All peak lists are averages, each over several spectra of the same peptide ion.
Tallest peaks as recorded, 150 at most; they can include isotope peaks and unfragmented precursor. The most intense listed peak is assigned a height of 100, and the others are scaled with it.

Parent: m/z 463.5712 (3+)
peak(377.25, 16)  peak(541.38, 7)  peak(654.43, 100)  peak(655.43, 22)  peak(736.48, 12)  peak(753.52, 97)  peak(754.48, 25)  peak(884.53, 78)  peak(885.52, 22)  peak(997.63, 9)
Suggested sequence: YLDLMVNHEVR (highly likely, 90%)
Elemental formula: C61H97N17O18S | Share of listed intensity explained: 98% | Residues the ladder does not order: Y1-D3, N7-R11
Ion assignments:
ion	m/z
y5	654.43
y6	753.52
y7	884.53
y6 iso1	754.48
y5 iso1	655.43
y7 iso1	885.52
y6++	377.25
y6-NH3	736.48
y8	997.63

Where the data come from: Organism(s): Zea mays. Dissociation method: HCD. Fragment m/z values are accurate only to about 0.5.